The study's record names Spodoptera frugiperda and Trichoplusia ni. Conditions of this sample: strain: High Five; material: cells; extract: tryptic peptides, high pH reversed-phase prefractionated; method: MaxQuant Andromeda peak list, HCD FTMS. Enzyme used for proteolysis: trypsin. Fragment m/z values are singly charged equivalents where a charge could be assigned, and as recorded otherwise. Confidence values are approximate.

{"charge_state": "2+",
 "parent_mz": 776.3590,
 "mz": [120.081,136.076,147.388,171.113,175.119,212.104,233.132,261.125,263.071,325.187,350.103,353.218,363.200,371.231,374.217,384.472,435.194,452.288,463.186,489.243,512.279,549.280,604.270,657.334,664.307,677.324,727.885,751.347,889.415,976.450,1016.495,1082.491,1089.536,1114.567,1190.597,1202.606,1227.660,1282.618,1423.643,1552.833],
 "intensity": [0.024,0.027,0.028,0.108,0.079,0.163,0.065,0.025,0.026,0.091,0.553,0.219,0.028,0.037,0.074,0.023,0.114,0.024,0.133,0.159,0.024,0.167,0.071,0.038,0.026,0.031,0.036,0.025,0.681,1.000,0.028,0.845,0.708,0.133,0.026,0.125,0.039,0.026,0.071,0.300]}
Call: SDM(+15.99)ILSPQDWTSR
Posterior probability: 0.99
Lower-ranked matches: none close
PTMs: oxidation on M3
Monoisotopic mass: 1550.7035 Da
Matched intensity: 59%
Bond coverage: 8 of 12
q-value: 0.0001
From protein: Protein arginine N-methyltransferase (LOC113492573, A0A7E5VC63)
Protein's organism: Trichoplusia ni
Observed mass: 1550.703 Da
Ions assigned: 175.119 y1+, 363.200 y3+, 549.280 y4+, 664.307 y5+, 889.415 y7+, 976.450 y8+, 1089.536 y9+, 350.103 b3+, 463.186 b4+, 435.194 a4+, 233.132 internal M(+15.99)I-CO, 261.125 internal M(+15.99)I, 263.071 internal DM(+15.99), 489.243 internal DM(+15.99)IL